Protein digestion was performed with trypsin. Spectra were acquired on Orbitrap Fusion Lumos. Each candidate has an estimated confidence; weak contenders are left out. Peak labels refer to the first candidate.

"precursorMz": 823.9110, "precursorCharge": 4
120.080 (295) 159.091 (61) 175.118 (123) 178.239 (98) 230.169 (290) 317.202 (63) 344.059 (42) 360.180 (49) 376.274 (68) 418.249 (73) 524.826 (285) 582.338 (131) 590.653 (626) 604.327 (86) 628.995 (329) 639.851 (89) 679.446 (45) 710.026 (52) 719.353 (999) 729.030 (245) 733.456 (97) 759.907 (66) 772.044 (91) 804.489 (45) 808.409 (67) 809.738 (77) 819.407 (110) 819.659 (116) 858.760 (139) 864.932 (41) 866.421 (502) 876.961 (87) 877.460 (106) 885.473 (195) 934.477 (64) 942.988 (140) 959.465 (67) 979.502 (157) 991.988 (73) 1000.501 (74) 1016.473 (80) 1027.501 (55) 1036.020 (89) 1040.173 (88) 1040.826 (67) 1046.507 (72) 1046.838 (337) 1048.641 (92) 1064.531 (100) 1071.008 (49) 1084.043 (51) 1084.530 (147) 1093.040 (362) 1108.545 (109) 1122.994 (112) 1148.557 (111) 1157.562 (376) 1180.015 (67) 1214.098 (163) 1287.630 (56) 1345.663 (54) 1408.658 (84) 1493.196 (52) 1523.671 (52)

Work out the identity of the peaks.
  175.118 y1+ +R
  679.446 y3+ +FK[TMT6plex]
  1048.641 y7+
  524.826 y7++
  582.338 y8++ +D
  639.851 y9++ +D
  885.473 y13++
  590.653 y13+++
  942.988 y14++ +D
  628.995 y14+++
  1000.501 y15++ +D
  1036.020 y16++ +A
  1064.531 y17++ +G
  710.026 y17+++
  1093.040 y18++ +G
  729.030 y18+++
  1157.562 y19++ +E
  772.044 y19+++
  1214.098 y20++ +I
  809.738 y20+++
  1287.630 y21++ +F
  858.760 y21+++
  317.202 b1+ +[TMT6plex]-S
  418.249 b2+ +T
  604.327 b3+ +W
  719.353 b4+ +D
  866.421 b5+ +F
  979.502 b6+ +I
  1108.545 b7+ +E
  1408.658 b11+
  1523.671 b12+ +D
  1122.994 b18++
  1180.015 b19++ +N
  1040.173 b24+++
  733.456 y4-NH3+
  804.489 y5-NH3+
  759.907 y11-NH3++
  876.961 y13-NH3++
  934.477 y14-NH3++
  991.988 y15-NH3++
  1027.501 y16-NH3++
  1084.043 y18-H2O++
  1084.530 y18-NH3++
  1148.557 y19-H2O++
  819.407 p-H2O++++
  819.659 p-NH3++++
  120.080 Imm-F
  159.091 Imm-W
  230.169 whole tag
  877.460 y13-NH3++ iso1

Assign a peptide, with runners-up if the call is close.
1. [TMT6plex]-STWDFIEGGADDSFTRDDNIAAFK[TMT6plex]R (99%)

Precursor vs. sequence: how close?
With a calculated m/z of 823.9123, the error comes to -1.6 ppm.

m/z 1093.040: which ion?
m/z 1093.040 is identified as y18++, representing the last 18 residues (GGADDSFTRDDNIAAFKR), charge 2+.